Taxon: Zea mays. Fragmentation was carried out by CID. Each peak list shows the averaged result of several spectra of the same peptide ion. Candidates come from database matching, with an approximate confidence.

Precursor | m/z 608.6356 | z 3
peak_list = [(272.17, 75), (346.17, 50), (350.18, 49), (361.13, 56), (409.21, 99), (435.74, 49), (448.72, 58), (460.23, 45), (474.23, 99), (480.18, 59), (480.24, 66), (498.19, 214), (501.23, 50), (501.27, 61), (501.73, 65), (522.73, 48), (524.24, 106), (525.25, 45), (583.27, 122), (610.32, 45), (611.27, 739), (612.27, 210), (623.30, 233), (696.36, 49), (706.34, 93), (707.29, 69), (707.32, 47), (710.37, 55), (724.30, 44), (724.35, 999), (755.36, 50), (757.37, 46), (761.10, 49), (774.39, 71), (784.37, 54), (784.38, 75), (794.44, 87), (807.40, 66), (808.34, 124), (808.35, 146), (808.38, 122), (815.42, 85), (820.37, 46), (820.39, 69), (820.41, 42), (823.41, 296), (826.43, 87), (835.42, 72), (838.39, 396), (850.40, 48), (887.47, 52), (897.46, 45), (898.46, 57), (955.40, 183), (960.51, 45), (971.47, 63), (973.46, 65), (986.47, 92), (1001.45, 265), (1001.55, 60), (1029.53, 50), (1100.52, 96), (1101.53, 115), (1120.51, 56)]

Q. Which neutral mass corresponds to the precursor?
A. 1822.885 Da, found by subtracting 1.00728 from the m/z and multiplying the difference by 3.

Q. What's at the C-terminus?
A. Arginine, symbol R.

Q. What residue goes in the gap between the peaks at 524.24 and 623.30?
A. Subtraction gives 99.06, which matches the residue mass of valine (V) (99.07).

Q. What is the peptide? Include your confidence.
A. HSSGEIINYVTVDAYR
Confidence in the match: 0.99

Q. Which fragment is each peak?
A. int(SSGE) at 361.13, y3 at 409.21, b5-H2O at 480.18, b5 at 498.19, b9^2+ at 501.23, y4 at 524.24, y4 13C at 525.25, a6 at 583.27, b6 at 611.27, b6 13C at 612.27, y5 at 623.30, a7 at 696.36, b7-H2O at 706.34, y6-NH3 at 707.32, b7 at 724.35, b8-H2O at 820.39, y7 at 823.41, b8 at 838.39, a9 at 973.46, y8 at 986.47, b9 at 1001.45, b10 at 1100.52, b10 13C at 1101.53

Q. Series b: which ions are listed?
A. b5, b6, b7, b8, b9 and b10.

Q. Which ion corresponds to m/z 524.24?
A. Assignment for m/z 524.24: y4, i.e. the last 4 residues (DAYR), charge 1+.

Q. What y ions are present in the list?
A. y3, y4, y5, y7 and y8.